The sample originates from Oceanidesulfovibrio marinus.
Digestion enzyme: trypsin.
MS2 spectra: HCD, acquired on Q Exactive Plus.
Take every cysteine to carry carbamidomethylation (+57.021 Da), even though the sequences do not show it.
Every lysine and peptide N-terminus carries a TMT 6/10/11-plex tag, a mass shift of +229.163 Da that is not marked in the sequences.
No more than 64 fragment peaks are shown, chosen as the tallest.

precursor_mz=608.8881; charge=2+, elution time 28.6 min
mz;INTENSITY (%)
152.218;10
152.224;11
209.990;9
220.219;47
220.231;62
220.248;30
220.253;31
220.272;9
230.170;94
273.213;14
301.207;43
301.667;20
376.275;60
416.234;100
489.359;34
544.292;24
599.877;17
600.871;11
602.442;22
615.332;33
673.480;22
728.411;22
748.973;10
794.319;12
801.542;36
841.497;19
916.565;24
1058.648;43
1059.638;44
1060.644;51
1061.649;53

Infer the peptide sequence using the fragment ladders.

The precursor, m/z 608.8881 with charge state 2+, has neutral mass 1215.762 Da.

y series, C-terminal end first, starting from the mass of water plus a proton (19.018):
y1 376.275: +357.257 = K(+229.16)
y2 489.359: +113.084 = L/I
y3 602.442: +113.083 = L/I
y4 673.480: +71.038 = A
y5 801.542: +128.062 = Q
y6 916.565: +115.023 = D
Difference between MH+ and the last y ion: 300.20 = A with the terminal +229.16

In the b series, reading runs from the N-terminus and begins at a proton (1.007):
b1 301.207: +300.200 = A with the terminal +229.16
b2 416.234: +115.027 = D
b3 544.292: +128.058 = Q
b4 615.332: +71.040 = A
b5 728.411: +113.079 = L/I
b6 841.497: +113.086 = L/I
From the last b ion to the whole peptide (MH+ - H2O): 357.26 = K(+229.16)

Sequence matched: ADQALLK (theoretical mass 1215.759 Da). These steps cannot tell L from I.

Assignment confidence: 99%
Peak assignments: 376.275: y1; 489.359: y2; 602.442: y3; 673.480: y4; 801.542: y5; 916.565: y6; 301.207: b1; 416.234: b2; 544.292: b3; 615.332: b4; 728.411: b5; 841.497: b6; 273.213: a1; 599.877: p-H2O++; 230.170: whole tag